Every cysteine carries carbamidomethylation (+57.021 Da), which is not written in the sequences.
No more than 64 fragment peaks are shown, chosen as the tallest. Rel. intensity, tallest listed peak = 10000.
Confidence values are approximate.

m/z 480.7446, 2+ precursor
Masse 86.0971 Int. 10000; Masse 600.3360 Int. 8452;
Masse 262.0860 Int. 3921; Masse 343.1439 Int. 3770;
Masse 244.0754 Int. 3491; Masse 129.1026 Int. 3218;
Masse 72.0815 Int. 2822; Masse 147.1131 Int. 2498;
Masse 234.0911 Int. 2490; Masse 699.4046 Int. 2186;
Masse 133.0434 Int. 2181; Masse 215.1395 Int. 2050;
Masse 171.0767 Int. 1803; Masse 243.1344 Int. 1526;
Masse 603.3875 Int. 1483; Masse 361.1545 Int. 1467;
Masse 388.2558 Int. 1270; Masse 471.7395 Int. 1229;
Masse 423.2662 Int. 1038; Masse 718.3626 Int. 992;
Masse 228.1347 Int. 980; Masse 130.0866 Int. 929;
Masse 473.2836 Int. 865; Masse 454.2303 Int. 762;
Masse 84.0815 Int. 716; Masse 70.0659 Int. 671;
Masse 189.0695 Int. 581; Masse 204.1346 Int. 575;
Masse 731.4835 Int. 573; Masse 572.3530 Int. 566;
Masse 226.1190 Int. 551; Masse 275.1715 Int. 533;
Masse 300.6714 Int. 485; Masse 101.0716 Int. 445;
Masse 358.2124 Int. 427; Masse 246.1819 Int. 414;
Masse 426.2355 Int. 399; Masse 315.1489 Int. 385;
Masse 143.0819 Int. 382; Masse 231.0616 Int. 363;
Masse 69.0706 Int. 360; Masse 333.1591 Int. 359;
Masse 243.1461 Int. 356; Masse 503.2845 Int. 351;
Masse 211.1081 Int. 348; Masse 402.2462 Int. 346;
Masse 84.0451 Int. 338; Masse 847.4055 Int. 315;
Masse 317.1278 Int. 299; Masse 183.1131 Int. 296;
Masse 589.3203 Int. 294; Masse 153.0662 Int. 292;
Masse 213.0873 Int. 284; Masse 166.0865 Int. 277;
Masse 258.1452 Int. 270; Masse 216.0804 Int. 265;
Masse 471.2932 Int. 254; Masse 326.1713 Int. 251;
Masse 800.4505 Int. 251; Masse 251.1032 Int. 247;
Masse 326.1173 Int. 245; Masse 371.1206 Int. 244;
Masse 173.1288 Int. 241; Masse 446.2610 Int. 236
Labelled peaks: 147.11 y1 +K, 275.17 y2 +Q, 388.26 y3 +L, 503.28 y4 +D, 600.34 y5 +P, 300.67 y5^2, 699.40 y6 +V, 800.45 y7 +T, 262.09 b2 +CT, 361.15 b3 +V, 129.10 y1-H2O, 130.09 y1-NH3, 258.15 y2-NH3, 244.08 b2-H2O, 343.14 b3-H2O, 133.04 a1, 234.09 a2, 333.16 a3, 471.74 prec-H2O^2, 213.09 internal PD, 326.17 internal PDL, 454.23 internal PDLQ, 70.07 P immonium, 72.08 V immonium, 84.05 Q-NH3 immonium, 84.08 K-NH3 immonium, 86.10 L/I immonium, 101.07 Q immonium
ID: CTVPDLQK (high)
Mods: only the fixed ones; Formula: C40H69N11O14S; Calculated monoisotopic mass: 959.4746 Da; Precursor mass error: +0.0 ppm; Matched intensity: 73%; Source protein: Argonaute (CNAG_04609, J9VW13); Observed mass: 959.475 Da

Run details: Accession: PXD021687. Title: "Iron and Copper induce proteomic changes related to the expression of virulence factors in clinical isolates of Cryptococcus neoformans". The material is from Cryptococcus neoformans VNI. Digest: trypsin. Measurements were performed with Q Exactive HF as the instrument.